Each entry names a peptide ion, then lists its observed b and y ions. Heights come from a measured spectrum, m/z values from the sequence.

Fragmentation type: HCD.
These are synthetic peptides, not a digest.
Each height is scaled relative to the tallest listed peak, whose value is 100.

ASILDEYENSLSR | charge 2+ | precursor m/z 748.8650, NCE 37
159.076	10 b2
175.119	20 y1
262.151	16 y2
272.160	23 b3
375.235	7 y3
385.245	2 b4
462.267	15 y4
499.233	1 y8^2+
500.271	2 b5
576.310	39 y5
705.353	35 y6
868.416	60 y7
997.458	58 y8
1112.485	100 y9
1225.570	50 y10
1338.654	3 y11
1425.686	1 y12

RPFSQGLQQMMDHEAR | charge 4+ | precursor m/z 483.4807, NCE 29
175.119	9 y1
246.156	24 y2
254.161	28 b2
256.632	9 y4^2+
308.664	4 b5^2+
314.146	6 y5^2+
337.174	19 b6^2+
375.199	12 y3
379.666	14 y6^2+
393.716	4 b7^2+
401.230	23 b3
445.186	23 y7^2+
488.262	18 b4
509.216	10 y8^2+
512.258	35 y4
573.245	12 y9^2+
616.320	12 b5
627.284	27 y5
629.787	4 y10^2+
658.298	19 y11^2+
673.342	100 b6
786.426	15 b7
889.365	25 y7
914.484	1 b8
1017.424	10 y8

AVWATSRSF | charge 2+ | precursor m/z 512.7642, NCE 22
166.086	9 y1
171.113	20 b2
253.118	5 y2
357.192	17 b3
386.709	1 b7^2+
409.219	3 y3
427.711	100 y7^2+
430.225	6 b8^2+
477.246	3 y8^2+
496.251	13 y4
529.277	3 b5
597.299	44 y5
616.309	1 b6
668.336	39 y6
772.410	4 b7
854.416	42 y7
859.442	3 b8
953.484	1 y8

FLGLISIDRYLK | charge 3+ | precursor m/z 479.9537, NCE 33
147.113	37 y1
261.160	17 b2
447.756	21 y7^2+
504.298	43 y8^2+
579.361	20 y4
589.351	85 y10^2+
645.893	29 y11^2+
694.388	26 y5
807.472	24 y6
894.504	100 y7
1007.588	25 y8

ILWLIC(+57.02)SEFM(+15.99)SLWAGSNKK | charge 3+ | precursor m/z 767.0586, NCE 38
147.113	28 y1
227.175	74 b2
389.251	19 y3
413.255	73 b3
526.339	18 b4
533.304	75 y5
604.341	86 y6
790.421	100 y7
830.877	29 y14^2+
887.419	21 y15^2+
903.505	37 y8
990.537	53 y9
1137.572	18 y10
1284.641	27 y11

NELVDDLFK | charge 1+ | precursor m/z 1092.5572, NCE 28
147.113	8 y1
244.093	49 b2
294.181	22 y2
357.177	100 b3
407.265	54 y3
456.245	47 b4
522.292	85 y4
571.272	11 b5
637.319	93 y5
686.299	92 b6
736.388	52 y6
799.383	57 b7
849.472	60 y7
946.452	23 b8
978.514	14 y8